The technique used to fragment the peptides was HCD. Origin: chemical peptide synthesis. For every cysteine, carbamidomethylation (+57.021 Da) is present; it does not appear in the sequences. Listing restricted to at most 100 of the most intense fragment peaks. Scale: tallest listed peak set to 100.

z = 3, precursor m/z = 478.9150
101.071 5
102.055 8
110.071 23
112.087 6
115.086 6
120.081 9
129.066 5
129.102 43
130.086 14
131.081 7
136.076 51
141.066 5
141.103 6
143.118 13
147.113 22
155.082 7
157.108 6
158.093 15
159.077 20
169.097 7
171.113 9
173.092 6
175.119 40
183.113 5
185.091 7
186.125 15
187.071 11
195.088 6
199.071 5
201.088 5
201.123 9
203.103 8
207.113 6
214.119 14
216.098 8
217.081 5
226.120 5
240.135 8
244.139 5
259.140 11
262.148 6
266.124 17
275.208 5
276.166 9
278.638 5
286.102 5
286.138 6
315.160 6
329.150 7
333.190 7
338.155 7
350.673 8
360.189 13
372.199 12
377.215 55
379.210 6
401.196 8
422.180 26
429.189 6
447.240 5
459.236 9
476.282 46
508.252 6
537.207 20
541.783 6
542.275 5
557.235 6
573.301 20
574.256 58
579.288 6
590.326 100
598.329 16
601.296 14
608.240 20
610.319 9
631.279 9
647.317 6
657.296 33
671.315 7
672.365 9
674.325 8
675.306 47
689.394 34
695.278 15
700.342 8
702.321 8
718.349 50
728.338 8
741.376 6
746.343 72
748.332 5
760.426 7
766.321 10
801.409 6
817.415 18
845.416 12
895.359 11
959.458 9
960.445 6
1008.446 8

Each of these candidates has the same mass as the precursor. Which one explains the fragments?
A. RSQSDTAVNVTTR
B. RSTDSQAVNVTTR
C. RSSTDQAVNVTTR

A; RSQSDTAVNVTTR.

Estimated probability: 99%
Peak labels: 175.12 is y1 | 276.17 is y2 | 377.22 is y3 | 476.28 is y4 | 590.33 is y5 | 689.39 is y6 | 760.43 is y7 | 244.14 is b2 | 372.20 is b3 | 459.24 is b4 | 574.26 is b5 | 675.31 is b6 | 338.16 is b6^2 | 746.34 is b7 | 845.42 is b8 | 959.46 is b9 | 157.11 is y1-H2O | 158.09 is y1-NH3 | 259.14 is y2-NH3 | 360.19 is y3-NH3 | 573.30 is y5-NH3 | 672.37 is y6-NH3 | 557.24 is b5-NH3 | 657.30 is b6-H2O | 329.15 is b6-H2O^2 | 728.34 is b7-H2O | 718.35 is a7 | 817.42 is a8 | 143.12 is AV-CO internal | 155.08 is TA-H2O internal | 171.11 is AV internal | 173.09 is TA internal | 183.11 is VT-H2O internal | 185.09 is TT-H2O internal | 186.13 is VN-CO internal | 199.07 is DT-H2O internal | 201.12 is VT internal | 203.10 is TT internal | 214.12 is VN internal | 216.10 is SQ internal | 217.08 is DT internal | 101.07 is imm. Q | 112.09 is imm. R-NH3
Likely also present: YAGHLEASADCSR [z=3] - 422.18 is y3 | 429.19 is b4 | 537.21 is y4 | 542.28 is b5 | 671.32 is b6 | 695.28 is y6 | 895.36 is y8 | 1008.45 is y9